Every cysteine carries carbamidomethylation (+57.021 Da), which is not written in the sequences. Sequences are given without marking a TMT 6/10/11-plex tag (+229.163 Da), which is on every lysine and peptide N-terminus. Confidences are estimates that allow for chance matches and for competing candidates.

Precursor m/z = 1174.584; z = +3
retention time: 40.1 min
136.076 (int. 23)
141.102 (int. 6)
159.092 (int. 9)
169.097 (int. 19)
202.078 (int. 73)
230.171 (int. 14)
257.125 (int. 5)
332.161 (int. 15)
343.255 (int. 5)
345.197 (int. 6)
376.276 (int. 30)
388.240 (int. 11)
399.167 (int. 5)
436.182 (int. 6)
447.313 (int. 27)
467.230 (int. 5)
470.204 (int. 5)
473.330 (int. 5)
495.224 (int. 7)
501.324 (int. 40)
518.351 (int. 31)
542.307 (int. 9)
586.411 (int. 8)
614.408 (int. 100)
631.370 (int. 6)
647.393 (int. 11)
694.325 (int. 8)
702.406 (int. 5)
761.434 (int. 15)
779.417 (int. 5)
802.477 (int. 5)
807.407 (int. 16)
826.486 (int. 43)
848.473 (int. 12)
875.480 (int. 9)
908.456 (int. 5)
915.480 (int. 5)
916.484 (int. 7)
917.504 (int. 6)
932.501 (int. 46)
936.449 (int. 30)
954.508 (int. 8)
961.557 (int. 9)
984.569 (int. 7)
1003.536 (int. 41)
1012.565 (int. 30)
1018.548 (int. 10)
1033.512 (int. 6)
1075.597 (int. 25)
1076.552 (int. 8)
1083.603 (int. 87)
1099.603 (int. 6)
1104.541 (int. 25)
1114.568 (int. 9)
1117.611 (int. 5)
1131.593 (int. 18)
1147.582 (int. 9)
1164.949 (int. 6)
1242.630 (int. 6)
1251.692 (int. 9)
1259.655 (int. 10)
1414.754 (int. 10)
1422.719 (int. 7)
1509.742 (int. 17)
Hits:
  SALLPDWAPAYYSQGYSYQQAGNNEAAK, probability 99%
Mods: only the fixed ones; Molecular formula: C154[13C]8H235N37[15N]2O49; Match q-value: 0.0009; Protein: Tetratricopeptide repeat protein (EU348_01945, A0A411DI06); Neutral mass: 3520.730 Da; Residues the ladder does not order: S1-A2, P5-D6, P9-A10, Y12-Y16
Fragment matches:
376.276  y1
447.313  y2
518.351  y3
647.393  y4
761.434  y5
875.480  y6
932.501  y7
1003.536  y8
1131.593  y9
1259.655  y10
1422.719  y11
1509.742  y12
388.240  b2
501.324  b3
614.408  b4
826.486  b6
1012.565  b7
1083.603  b8
1251.692  b10
1414.754  b11
915.480  y7-NH3
1114.568  y9-NH3
1242.630  y10-NH3
473.330  a3
586.411  a4
984.569  a7
141.102  internal-AP-CO
169.097  internal-AP
257.125  internal-QQ
332.161  internal-PAY
399.167  internal-PDW
436.182  internal-YSQG
470.204  internal-PDWA
495.224  internal-PAYY
136.076  Imm-Y
159.092  Imm-W
230.171  intact tag

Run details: Sample origin: Chryseobacterium sp. P567. A doxycycline-degrading bacterium, Chryseobacterium sp. WX1, was studied to understand the molecular basis of doxycycline degradation. Cells were grown in triplicate in degradation medium with or without doxycycline (50 mg/L) for 24 h, and proteomes were compared by TMT-labelled quantitative proteomics, with the pooled TMT sample fractionated into 14 runs. The proteins were cleaved with trypsin. Recorded with HCD fragmentation (instrument: Orbitrap Exploris 480).